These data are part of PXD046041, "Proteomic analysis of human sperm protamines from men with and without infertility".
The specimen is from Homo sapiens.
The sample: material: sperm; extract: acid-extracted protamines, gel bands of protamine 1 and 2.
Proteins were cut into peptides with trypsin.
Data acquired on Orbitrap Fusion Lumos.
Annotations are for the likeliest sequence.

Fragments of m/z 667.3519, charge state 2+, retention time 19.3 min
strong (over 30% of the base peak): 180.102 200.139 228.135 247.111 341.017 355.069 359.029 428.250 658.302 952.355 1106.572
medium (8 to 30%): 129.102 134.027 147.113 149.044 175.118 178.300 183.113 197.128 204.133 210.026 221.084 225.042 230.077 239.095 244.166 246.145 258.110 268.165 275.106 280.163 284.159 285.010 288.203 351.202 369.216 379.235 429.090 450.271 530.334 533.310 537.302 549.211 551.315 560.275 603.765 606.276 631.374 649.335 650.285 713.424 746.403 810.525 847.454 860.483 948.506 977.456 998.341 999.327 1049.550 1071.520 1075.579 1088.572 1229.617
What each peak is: [(175.12, "y1"), (288.20, "y2"), (530.33, "y4"), (631.37, "y5"), (746.40, "y6"), (847.45, "y7"), (948.51, "y8"), (1049.55, "y9"), (1106.57, "y10"), (228.14, "b2"), (1088.57, "y10-H2O"), (200.14, "a2")]
Top candidate: NLGTTTDTLEIR
Match confidence: firm
Calculated monoisotopic mass: 1332.6885 Da
Error: +0.6 ppm
Bonds covered: 9 of 11
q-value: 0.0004
Protein's organism: Homo sapiens
Observed mass: 1332.689 Da
Order not shown by the fragments: N1-L2, L9-E10